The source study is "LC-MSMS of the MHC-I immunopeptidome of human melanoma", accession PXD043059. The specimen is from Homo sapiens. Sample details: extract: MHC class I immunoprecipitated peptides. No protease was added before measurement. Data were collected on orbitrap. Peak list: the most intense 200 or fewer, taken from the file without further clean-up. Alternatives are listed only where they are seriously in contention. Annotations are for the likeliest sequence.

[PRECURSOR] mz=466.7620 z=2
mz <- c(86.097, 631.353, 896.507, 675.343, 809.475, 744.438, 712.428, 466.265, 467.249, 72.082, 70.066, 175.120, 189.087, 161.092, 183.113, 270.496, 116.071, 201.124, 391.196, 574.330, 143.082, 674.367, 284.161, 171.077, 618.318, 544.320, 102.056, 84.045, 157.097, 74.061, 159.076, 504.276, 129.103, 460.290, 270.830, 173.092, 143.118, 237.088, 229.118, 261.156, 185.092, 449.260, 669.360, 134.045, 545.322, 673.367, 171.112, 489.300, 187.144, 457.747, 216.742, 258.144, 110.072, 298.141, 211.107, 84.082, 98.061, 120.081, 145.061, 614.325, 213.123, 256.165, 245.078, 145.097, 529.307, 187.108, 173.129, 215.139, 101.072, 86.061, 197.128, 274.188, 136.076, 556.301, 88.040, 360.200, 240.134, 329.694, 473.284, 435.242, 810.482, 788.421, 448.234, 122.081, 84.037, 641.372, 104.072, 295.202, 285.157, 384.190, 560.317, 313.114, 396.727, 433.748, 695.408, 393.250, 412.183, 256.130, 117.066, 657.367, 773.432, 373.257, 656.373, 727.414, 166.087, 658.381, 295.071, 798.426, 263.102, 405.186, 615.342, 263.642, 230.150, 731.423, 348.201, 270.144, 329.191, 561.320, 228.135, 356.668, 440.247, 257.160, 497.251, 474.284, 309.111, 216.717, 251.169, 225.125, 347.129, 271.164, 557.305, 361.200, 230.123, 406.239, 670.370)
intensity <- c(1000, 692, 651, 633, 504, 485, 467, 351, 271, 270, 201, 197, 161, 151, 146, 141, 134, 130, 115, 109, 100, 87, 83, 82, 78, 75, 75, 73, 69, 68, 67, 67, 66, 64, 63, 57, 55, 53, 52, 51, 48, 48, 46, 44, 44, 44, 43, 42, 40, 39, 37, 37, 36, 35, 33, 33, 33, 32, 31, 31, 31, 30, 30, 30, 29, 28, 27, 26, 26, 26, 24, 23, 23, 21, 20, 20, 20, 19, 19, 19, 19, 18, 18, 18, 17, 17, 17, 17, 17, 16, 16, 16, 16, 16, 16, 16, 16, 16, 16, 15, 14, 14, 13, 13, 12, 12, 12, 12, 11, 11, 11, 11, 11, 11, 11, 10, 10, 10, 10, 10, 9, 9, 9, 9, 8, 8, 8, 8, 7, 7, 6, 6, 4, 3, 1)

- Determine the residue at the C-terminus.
  R, that is, arginine.

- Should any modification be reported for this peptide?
  No, none to report.

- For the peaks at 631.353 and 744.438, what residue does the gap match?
  The gap equals 113.085 and corresponds to leucine or isoleucine (L/I), which has a residue mass of 113.084.

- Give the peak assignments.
  y1 +R: 175.120
y2 +V: 274.188
y3 +V: 373.257
y4 +S: 460.290
y5 +N: 574.330
y6 +G: 631.353
y7 +L: 744.438
b2 +ST: 189.087
y2-17: 257.160
y6-17: 614.325
y7-17: 727.414
b2-18: 171.077
b3-18: 284.161
a2: 161.092
internal LGN: 285.157
immonium V: 72.082
immonium T: 74.061
immonium L/I: 86.097

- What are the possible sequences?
  STLGNSVVR [99%]

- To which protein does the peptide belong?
  Dedicator of cytokinesis protein 9 (DOCK9, Q9BZ29), residues 1283 to 1291.

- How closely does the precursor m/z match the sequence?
  m/z calculated: 466.7616. Resulting error: +0.8 ppm.

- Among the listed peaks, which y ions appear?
  y1, y2, y3, y4, y5, y6 and y7.

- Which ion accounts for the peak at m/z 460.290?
  mz=460.290; ion=y4; description=the last 4 residues (SVVR), charge 1+